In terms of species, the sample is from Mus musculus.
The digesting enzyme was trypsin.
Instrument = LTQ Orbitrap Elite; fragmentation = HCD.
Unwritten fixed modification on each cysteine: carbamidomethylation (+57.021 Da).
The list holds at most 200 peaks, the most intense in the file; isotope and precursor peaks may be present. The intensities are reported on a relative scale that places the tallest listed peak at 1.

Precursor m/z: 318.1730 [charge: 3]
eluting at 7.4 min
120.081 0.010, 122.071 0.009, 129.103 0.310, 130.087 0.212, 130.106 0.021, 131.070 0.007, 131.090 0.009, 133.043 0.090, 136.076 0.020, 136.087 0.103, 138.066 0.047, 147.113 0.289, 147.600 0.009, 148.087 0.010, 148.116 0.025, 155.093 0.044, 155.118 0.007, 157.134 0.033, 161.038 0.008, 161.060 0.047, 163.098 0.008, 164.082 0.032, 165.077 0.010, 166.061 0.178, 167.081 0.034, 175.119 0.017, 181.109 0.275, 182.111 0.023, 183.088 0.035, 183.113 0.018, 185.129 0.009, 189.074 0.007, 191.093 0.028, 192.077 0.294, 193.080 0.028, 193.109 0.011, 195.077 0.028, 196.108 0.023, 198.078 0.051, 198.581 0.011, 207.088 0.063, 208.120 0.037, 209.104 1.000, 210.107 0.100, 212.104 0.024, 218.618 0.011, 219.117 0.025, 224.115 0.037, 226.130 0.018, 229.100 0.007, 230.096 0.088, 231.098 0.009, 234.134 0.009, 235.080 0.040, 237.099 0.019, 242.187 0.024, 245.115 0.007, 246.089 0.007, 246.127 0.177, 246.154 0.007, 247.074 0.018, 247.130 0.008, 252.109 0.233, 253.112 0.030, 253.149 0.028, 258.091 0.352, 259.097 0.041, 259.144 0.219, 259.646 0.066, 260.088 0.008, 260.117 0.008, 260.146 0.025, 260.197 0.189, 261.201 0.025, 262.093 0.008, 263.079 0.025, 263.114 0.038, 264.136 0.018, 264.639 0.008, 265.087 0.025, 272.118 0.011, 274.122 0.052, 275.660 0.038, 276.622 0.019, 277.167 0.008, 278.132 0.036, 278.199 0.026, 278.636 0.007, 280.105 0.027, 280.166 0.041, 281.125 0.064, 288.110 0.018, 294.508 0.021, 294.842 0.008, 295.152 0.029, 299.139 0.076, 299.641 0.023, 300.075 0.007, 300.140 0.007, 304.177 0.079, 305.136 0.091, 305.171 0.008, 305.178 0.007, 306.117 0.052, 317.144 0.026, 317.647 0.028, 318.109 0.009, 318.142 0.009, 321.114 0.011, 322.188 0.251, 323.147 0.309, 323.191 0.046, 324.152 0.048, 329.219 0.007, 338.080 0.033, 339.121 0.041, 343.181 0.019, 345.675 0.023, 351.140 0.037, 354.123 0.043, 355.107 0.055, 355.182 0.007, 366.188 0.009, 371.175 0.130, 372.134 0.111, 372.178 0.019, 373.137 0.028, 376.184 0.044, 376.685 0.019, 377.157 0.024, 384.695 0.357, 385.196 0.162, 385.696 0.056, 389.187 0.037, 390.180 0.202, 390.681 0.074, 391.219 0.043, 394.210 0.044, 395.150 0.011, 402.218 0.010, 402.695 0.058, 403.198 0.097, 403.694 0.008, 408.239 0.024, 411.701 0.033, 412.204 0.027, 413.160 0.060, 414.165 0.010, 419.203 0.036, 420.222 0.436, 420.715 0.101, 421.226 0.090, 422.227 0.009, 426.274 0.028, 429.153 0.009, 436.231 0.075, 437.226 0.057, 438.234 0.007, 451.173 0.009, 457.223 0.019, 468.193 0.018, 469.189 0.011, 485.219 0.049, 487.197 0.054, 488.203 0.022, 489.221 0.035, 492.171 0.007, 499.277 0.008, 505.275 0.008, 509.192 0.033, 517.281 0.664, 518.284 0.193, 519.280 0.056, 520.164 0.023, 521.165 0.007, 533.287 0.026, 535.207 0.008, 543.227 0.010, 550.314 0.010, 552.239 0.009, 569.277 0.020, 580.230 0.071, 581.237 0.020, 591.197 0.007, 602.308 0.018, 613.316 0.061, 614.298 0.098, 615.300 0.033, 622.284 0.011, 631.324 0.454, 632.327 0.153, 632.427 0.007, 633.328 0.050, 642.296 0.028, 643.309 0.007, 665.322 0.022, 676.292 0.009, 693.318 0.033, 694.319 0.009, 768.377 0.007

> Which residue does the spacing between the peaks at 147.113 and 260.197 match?
With a residue mass of 113.084, leucine or isoleucine (L/I) matches the gap of 113.084.

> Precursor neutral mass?
It is 951.497 Da, since (m/z − 1.00728) × 3 gives that value.

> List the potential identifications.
{"LAHNPCIK": "firm"}

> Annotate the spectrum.
147.113: y1
260.197: y2
517.281: y4
259.144: y4++
631.324: y5
768.377: y6
384.695: y6++
185.129: b2
322.188: b3
436.231: b4
218.618: b4++
533.287: b5
693.318: b6
129.103: y1-H2O
130.087: y1-NH3
242.187: y2-H2O
402.218: y3-H2O
403.198: y3-NH3
614.298: y5-NH3
376.184: y6-NH3++
411.701: y7-NH3++
304.177: b3-H2O
419.203: b4-NH3
676.292: b6-NH3
157.134: a2
665.322: a6
323.147: int(AHN)
371.175: int(PCI)
372.134: int(NPC)
485.219: int(NPCI)
509.192: int(HNPC)
133.043: imm C(cam)
130.106: y1-H2O isotope
131.090: y1-NH3 isotope
148.116: y1 isotope
259.646: y4++ isotope
260.146: y4++ 2nd isotope
261.201: y2 isotope
305.178: b3-H2O isotope
323.191: b3 isotope
324.152: int(AHN) isotope
372.178: int(PCI) isotope
373.137: int(NPC) isotope
376.685: y6-NH3++ isotope
385.196: y6++ isotope
385.696: y6++ 2nd isotope
412.204: y7-NH3++ isotope
518.284: y4 isotope
615.300: y5-NH3 isotope
632.327: y5 isotope
633.328: y5 2nd isotope
694.319: b6 isotope

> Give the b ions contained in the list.
b2, b3, b4, b5 and b6.

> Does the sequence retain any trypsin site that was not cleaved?
There are none.

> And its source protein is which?
GLIPR1-like protein 1 (Glipr1l1, Q9DAG6), residues 85 to 92.

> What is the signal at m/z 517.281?
m/z 517.281 is identified as y4, representing the last 4 residues (PCIK), charge 1+.